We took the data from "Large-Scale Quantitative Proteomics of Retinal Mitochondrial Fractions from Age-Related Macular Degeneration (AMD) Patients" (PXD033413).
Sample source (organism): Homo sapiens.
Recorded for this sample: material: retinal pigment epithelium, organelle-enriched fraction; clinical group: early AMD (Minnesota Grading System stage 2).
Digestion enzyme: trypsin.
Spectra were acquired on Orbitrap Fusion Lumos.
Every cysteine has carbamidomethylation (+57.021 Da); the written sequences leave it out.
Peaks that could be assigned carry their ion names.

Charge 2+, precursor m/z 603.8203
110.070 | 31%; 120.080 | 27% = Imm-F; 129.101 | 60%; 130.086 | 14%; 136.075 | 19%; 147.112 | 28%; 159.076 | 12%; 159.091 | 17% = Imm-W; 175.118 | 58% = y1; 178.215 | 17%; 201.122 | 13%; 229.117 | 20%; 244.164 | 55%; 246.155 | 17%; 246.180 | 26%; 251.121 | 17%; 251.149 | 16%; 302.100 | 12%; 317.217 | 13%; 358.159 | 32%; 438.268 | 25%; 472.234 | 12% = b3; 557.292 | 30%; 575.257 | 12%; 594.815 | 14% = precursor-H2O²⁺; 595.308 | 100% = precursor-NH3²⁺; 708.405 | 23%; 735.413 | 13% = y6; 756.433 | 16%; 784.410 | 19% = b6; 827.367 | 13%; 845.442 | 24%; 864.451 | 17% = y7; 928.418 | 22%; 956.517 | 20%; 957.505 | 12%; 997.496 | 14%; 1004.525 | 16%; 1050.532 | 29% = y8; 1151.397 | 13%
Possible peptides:
- RWEQALTFR, probability 0.99
Elemental formula: C55H83N17O14; Error: -3.7 ppm; Intensity explained: 32%; Source protein: Mitoguardin 1 (MIGA1, Q8NAN2); Position in protein: 223-231; Observed mass: 1205.626 Da